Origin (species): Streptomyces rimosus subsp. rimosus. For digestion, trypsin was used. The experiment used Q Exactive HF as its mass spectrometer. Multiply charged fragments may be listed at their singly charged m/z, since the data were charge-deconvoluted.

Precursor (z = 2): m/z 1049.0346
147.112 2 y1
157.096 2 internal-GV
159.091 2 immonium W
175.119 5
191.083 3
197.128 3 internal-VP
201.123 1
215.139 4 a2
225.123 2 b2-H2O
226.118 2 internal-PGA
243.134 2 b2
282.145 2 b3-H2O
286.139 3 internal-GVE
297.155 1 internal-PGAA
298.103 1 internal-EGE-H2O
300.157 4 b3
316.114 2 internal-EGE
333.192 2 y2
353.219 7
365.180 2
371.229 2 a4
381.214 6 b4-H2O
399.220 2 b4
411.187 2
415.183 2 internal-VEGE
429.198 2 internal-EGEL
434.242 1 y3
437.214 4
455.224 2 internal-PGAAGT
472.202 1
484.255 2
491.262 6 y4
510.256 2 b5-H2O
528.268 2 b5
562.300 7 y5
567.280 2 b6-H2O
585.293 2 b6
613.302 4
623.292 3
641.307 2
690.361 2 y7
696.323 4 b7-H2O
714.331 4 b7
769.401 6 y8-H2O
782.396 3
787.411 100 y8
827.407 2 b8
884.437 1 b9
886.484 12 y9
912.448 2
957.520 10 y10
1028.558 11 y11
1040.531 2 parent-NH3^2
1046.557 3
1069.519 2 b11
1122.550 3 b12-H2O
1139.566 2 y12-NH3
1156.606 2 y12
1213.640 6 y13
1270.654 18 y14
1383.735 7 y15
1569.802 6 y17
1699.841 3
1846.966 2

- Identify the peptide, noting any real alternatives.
  EIGVEGELGGQAAVPGAAGTWK
ID confidence: very strong
Close rivals: none close

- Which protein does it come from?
  histidine kinase (rcsC, A0ABY3YXY5), residues 465 to 486.

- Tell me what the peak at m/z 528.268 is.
  m/z 528.268 is b5: the first 5 residues (EIGVE), charge 1+.

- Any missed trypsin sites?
  It has none.